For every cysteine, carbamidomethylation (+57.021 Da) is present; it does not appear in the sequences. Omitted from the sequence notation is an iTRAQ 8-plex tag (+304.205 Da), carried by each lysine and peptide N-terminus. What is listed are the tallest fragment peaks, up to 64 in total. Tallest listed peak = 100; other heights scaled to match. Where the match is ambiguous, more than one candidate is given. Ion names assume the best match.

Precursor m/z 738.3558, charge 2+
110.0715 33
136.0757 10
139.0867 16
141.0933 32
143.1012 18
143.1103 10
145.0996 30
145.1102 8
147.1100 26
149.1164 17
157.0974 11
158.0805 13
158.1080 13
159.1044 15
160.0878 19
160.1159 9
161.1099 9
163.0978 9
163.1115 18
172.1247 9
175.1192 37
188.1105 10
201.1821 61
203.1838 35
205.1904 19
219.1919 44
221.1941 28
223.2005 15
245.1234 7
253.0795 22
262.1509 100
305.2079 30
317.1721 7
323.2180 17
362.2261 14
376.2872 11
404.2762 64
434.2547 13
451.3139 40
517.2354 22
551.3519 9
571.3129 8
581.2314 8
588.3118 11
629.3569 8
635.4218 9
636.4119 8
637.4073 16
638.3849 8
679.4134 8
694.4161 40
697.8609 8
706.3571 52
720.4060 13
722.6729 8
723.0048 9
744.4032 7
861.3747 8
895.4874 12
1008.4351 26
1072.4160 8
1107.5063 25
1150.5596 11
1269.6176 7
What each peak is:
175.1192: y1
262.1509: y2
581.2314: y5
1072.4160: y9
404.2762: b1
551.3519: b2
679.4134: b3
895.4874: b5
245.1234: y2-NH3
517.2354: y5-CH4SO
861.3747: y8-CH4SO
1008.4351: y9-CH4SO
376.2872: a1
706.3571: parent-CH4SO(2+)
Top hit: VFQTDM[Oxidation]GDSR
Match probability: 0.99
Close rivals: nothing close
Elemental formula: C54[13C]7H98N17[15N]O22S; Intensity explained: 30%; Bonds covered: 6 of 9; Taxon: Penaeus vannamei; Residues whose order the peaks leave open: T4-D5, M6-D8

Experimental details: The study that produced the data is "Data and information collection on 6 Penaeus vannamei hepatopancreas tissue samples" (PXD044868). The sample was prepared from Penaeus vannamei. Recorded for this sample: material: hepatopancreas; treatment: white spot syndrome virus infection; time: 12 h post infection. Enzyme used for proteolysis: trypsin. The instrument used was Q Exactive HF.